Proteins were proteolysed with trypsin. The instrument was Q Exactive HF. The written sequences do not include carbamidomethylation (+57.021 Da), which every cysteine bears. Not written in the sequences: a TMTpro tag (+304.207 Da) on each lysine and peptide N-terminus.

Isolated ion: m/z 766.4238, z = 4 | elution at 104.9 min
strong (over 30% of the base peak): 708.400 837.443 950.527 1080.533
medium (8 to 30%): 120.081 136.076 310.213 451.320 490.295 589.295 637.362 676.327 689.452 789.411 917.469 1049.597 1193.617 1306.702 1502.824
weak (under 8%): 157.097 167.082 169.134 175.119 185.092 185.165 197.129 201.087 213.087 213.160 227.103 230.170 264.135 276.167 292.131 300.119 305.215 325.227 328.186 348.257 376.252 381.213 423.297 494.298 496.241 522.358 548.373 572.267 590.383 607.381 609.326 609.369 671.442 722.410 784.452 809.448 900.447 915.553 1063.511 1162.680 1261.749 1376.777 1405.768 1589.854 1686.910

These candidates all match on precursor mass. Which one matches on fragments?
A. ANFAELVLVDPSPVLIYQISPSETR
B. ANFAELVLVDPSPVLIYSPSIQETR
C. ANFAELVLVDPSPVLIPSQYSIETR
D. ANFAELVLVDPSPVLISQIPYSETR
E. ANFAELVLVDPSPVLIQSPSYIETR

(A)
Ion matches (b and y): 23 for A, 20 for B, 19 for C, 19 for D and 19 for E.

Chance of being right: 99%
Peak labels: 837.443 = b5+; 950.527 = b6+; 1080.533 = y9+; 708.400 = b4+; 676.327 = y6+; 637.362 = b3+; 789.411 = y7+; 1193.617 = y10+; 917.469 = y8+; 1049.597 = b7+; 120.081 = imm F; 589.295 = y5+; 1306.702 = y11+; 136.076 = imm Y; 490.295 = b2+; 1502.824 = y13+; 310.213 = internal PVL; 197.129 = internal PV; 169.134 = internal PV-CO; 381.213 = internal PSPV; 276.167 = y2+; 494.298 = internal PSPVL; 1162.680 = b8+; 348.257 = a1+; 185.092 = internal PS; 185.165 = internal LV-CO; 292.131 = internal YQ; 175.119 = y1+; 900.447 = y8-NH3+; 809.448 = a5+; 376.252 = b1+; 572.267 = y5-NH3+; 1686.910 = y15+; 213.160 = internal LV; 201.087 = internal AE; 607.381 = internal PSPVLI; 1405.768 = y12+; 157.097 = internal PS-CO; 1376.777 = b10+; 423.297 = internal PVLI; 305.215 = cleaved tag; 264.135 = internal YQ-CO; 609.369 = a3+; 1589.854 = y14+; 167.082 = internal PS-H2O; 300.119 = internal DPS; 328.186 = internal LVD; 1261.749 = b9+; 213.087 = internal DP; 1063.511 = y9-NH3+